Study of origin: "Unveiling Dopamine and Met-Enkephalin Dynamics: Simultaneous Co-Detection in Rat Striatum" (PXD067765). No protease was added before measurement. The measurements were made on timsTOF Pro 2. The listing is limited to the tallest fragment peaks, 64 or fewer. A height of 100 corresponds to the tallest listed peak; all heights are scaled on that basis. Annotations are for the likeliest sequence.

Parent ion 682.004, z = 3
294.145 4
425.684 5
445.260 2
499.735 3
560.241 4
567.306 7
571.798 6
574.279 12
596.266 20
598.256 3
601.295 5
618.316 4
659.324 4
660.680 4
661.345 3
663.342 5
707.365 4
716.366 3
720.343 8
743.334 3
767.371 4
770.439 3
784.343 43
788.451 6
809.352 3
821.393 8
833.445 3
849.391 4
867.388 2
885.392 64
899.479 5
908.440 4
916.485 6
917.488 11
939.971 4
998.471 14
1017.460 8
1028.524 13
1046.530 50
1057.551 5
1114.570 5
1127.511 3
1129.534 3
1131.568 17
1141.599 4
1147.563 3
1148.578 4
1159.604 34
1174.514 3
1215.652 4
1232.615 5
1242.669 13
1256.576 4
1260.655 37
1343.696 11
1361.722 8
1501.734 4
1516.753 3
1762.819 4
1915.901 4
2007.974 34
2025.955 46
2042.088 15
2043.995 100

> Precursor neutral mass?
2042.990 Da [(m/z − 1.00728) × 3].

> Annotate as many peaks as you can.
y2 = 294.145, y5 = 596.266, y7 = 784.343, y8 = 885.392, y9 = 998.471, y9^2 = 499.735, y10 = 1127.511, y11 = 1256.576, y17 = 1915.901, b7 = 788.451, b8 = 917.488, b9 = 1046.530, b10 = 1159.604, b11 = 1260.655, b12 = 1361.722, b17^2 = 939.971, y7-CH4SO = 720.343, y8-CH4SO = 821.393, y8-H2O = 867.388, b7-H2O = 770.439, b8-H2O = 899.479, b9-H2O = 1028.524, b10-H2O = 1141.599, b10-NH3^2 = 571.798, b12-H2O = 1343.696, b13-NH3^2 = 716.366, p = 2043.995

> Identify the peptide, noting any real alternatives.
KTEKSTIEEITTSSSQKM[Oxidation]
Confidence in the match: 0.99

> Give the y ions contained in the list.
y2, y5, y7, y8, y9, y10, y11 and y17.

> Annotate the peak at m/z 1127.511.
The annotation at m/z 1127.511 is y10, which stands for the last 10 residues (EITTSSSQKM), charge 1+.

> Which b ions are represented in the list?
b7, b8, b9, b10, b11, b12 and b17.

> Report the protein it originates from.
Alpha-internexin (Ina, P23565), residues 488 to 505.